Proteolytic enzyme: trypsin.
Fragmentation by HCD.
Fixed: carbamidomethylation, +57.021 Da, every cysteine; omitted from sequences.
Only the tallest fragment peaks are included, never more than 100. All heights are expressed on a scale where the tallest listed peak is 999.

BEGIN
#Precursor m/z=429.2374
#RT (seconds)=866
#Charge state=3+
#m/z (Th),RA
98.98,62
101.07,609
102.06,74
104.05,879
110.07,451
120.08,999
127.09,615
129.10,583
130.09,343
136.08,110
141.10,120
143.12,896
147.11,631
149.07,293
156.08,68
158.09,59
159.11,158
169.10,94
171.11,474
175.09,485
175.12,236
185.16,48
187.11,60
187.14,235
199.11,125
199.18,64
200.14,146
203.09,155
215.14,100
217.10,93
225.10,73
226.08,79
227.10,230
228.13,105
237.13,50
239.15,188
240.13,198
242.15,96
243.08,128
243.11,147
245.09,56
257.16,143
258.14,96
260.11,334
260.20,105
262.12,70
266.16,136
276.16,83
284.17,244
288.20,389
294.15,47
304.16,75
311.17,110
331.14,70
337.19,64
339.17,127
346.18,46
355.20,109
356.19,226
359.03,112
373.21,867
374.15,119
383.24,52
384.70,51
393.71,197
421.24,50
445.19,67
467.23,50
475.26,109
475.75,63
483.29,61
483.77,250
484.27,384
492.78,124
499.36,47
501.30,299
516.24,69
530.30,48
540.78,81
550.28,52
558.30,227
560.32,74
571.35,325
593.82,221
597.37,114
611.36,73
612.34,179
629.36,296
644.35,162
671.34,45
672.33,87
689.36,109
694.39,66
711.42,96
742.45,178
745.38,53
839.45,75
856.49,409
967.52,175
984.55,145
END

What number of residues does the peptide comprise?
11 residues.

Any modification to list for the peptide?
Nope.

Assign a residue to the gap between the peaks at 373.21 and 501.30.
Here the gap is 128.09, a match for lysine (K) with its residue mass of 128.09.

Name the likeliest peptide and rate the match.
VAMQNIQKPEK
Assignment confidence: near certain

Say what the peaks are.
101.07 -> Imm-Q, 102.06 -> Imm-E, 104.05 -> Imm-M, 129.10 -> y1-H2O, 130.09 -> y1-NH3, 143.12 -> a2, 147.11 -> y1, 171.11 -> b2, 187.11 -> y3²⁺, 242.15 -> y4-H2O²⁺, 258.14 -> y2-H2O, 276.16 -> y2, 331.14 -> int. AMQ, 355.20 -> y3-H2O, 356.19 -> int. QNI, 373.21 -> y3, 374.15 -> int. MQN, 445.19 -> int. AMQN, 483.29 -> y4-H2O, 483.77 -> y8-H2O²⁺, 492.78 -> y8²⁺, 501.30 -> y4, 558.30 -> y9²⁺, 593.82 -> y10²⁺, 611.36 -> y5-H2O, 612.34 -> y5-NH3, 629.36 -> y5, 742.45 -> y6, 856.49 -> y7, 967.52 -> y8-NH3, 984.55 -> y8

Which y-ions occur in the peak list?
y1, y2, y3, y4, y5, y6, y7, y8, y9 and y10.

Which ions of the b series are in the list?
b2.

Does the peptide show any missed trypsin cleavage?
No, none.

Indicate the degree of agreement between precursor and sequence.
The mass error is +3.4 ppm, as the calculated m/z is 429.2359.